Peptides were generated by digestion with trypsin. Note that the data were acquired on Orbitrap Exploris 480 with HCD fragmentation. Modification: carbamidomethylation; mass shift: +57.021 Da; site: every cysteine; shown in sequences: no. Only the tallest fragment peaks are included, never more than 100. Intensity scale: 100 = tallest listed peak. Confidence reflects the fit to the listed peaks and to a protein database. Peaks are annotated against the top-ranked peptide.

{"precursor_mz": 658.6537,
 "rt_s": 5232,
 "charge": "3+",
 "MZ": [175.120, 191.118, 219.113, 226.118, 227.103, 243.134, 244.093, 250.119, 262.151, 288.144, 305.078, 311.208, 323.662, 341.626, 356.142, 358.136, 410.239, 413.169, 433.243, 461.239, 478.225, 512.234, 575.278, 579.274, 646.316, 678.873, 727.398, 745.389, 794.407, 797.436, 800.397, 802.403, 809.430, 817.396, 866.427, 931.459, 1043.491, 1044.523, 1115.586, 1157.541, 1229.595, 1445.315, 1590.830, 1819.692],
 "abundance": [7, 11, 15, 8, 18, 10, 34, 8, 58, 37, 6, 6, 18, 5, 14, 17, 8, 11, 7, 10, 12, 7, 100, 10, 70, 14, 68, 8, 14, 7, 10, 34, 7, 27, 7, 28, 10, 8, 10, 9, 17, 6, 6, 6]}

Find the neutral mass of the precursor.
Subtract 1.00728 from the m/z and multiply the result by 3: 1972.939 Da.

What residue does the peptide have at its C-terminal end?
R = arginine.

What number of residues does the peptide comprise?
Residues: 18.

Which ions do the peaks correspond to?
y1 +R: 175.120
y2 +S: 262.151
y4 +TD: 478.225
y5 +P: 575.278
y5 2+: 288.144
y6 +A: 646.316
y6 2+: 323.662
y7 +V: 745.389
y8 +G: 802.403
y9 +E: 931.459
y11 +PE: 1157.541
y11 2+: 579.274
b2 +FA: 219.113
b4 +LE: 461.239
b9: 1043.491
a2: 191.118
a4: 433.243
int(EP): 227.103
int(LE): 243.134
int(NE): 244.093
int(EPE): 356.142
int(PEEG): 413.169
int(PEEGV): 512.234

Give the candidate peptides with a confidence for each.
  FALELNEPEEGVAPTDSR	0.99

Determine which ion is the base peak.
The ion observed at m/z 575.278 is y5. It represents the last 5 residues (PTDSR), charge 1+.

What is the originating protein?
PH domain-containing protein (RvY_14300, A0A1D1VQV5, Ramazzottius varieornatus), residues 713 to 730.

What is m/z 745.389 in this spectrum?
m/z 745.389 represents y7, namely the last 7 residues (VAPTDSR), charge 1+.

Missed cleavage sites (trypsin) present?
No missed cleavages.